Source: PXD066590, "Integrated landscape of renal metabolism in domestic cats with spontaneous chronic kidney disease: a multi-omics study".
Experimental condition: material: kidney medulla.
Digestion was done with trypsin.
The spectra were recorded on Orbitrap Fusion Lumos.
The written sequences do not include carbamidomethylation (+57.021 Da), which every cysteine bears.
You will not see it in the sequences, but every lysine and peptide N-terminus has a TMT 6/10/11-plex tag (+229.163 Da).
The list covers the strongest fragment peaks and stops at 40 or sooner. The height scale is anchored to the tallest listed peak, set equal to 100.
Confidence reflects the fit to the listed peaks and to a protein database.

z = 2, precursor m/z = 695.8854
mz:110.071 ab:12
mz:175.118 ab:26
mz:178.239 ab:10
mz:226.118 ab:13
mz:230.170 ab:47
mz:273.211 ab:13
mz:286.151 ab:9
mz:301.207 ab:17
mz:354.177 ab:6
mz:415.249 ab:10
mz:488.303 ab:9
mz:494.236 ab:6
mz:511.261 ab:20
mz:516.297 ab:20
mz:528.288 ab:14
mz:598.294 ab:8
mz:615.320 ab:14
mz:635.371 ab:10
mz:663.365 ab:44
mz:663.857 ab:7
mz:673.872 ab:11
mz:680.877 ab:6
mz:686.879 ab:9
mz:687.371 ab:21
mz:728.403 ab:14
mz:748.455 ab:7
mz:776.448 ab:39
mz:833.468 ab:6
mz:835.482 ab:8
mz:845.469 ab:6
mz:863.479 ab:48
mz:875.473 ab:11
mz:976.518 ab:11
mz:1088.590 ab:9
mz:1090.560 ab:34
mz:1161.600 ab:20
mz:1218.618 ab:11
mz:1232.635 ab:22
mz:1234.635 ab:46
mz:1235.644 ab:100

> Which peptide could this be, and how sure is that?
1) ANTFISPQQR (secure, 99%)

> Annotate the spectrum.
* 175.118 = y_1 +R
* 528.288 = y_4 +PQQ
* 615.320 = y_5 +S
* 728.403 = y_6 +I
* 875.473 = y_7 +F
* 976.518 = y_8 +T
* 1090.560 = y_9 +N
* 301.207 = b_1 +A
* 415.249 = b_2 +N
* 516.297 = b_3 +T
* 663.365 = b_4 +F
* 776.448 = b_5 +I
* 863.479 = b_6 +S
* 1088.590 = b_8 +PQ
* 286.151 = y_2-NH3
* 511.261 = y_4-NH3
* 598.294 = y_5-NH3
* 845.469 = b_6-H2O
* 273.211 = a_1
* 488.303 = a_3
* 635.371 = a_4
* 748.455 = a_5
* 835.482 = a_6
* 686.879 = precursor-H2O 2+
* 687.371 = precursor-NH3 2+
* 226.118 = int PQ
* 354.177 = int PQQ
* 230.170 = whole tag

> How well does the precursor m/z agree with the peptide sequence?
We calculate m/z 695.8857, so the error is -0.4 ppm.

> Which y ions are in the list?
y1, y4, y5, y6, y7, y8 and y9.